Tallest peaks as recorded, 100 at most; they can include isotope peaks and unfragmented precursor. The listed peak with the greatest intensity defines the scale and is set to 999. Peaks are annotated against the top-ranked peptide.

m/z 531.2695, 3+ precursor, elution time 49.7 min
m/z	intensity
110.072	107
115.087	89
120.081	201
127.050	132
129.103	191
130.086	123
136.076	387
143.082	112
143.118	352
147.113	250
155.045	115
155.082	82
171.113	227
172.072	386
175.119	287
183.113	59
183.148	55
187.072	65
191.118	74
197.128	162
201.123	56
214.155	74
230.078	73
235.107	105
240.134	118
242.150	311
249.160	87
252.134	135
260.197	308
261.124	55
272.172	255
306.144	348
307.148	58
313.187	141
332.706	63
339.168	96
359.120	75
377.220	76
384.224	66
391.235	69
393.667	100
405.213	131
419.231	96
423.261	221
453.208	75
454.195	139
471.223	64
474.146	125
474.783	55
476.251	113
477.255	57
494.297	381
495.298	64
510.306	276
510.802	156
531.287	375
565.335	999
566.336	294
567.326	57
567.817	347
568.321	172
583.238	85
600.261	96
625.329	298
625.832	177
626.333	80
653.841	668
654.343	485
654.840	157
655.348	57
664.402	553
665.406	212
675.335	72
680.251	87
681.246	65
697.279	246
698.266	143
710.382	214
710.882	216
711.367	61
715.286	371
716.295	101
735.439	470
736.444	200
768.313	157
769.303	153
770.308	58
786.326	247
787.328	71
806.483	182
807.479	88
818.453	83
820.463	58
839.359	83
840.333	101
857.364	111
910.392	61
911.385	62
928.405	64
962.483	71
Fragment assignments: 147.113 (y1 +K) | 260.197 (y2 +I) | 423.261 (y3 +Y) | 494.297 (y4 +A) | 565.335 (y5 +A) | 664.402 (y6 +V) | 332.706 (y6²⁺) | 735.439 (y7 +A) | 806.483 (y8 +A) | 242.150 (b2 +QL) | 471.223 (b4 +ND) | 600.261 (b5 +E) | 715.286 (b6 +D) | 786.326 (b7 +A) | 857.364 (b8 +A) | 928.405 (b9 +A) | 129.103 (y1-H2O) | 130.086 (y1-NH3) | 339.168 (b3-NH3) | 453.208 (b4-H2O) | 454.195 (b4-NH3) | 583.238 (b5-NH3) | 697.279 (b6-H2O) | 698.266 (b6-NH3) | 768.313 (b7-H2O) | 769.303 (b7-NH3) | 839.359 (b8-H2O) | 840.333 (b8-NH3) | 910.392 (b9-H2O) | 911.385 (b9-NH3) | 214.155 (a2) | 115.087 (int(AA-CO)) | 143.082 (int(AA)) | 143.118 (int(AV-CO)) | 171.113 (int(AV)) | 187.072 (int(DA)) | 230.078 (int(ND)) | 235.107 (int(AY)) | 306.144 (int(AAY)) | 313.187 (int(AAAV)) | 359.120 (int(NDE)) | 405.213 (int(VAAY)) | 419.231 (int(AAYI)) | 474.146 (int(NDED)) | 136.076 (immonium Y) | 307.148 (int(AAY) isotope) | 495.298 (y4 isotope) | 566.336 (y5 isotope) | 665.406 (y6 isotope) | 716.295 (b6 isotope) | 736.444 (y7 isotope) | 770.308 (b7-NH3 isotope) | 787.328 (b7 isotope) | 807.479 (y8 isotope)
Best hit: QLNDEDAAAVAAYIK (0.99)
Chemical formula: C69H110N18O25 | Explained intensity: 58% | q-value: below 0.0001 | Protein's organism: Frankia alni | Order taken from the database: Q1-L2, N3-D4

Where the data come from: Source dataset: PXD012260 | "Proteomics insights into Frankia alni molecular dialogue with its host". Organism: Frankia alni ACN14a. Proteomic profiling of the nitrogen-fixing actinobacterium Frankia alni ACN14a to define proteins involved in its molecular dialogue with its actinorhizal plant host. Experimental condition: strain: ACN14a. Protein cleavage by trypsin. Note that the instrument was Q Exactive.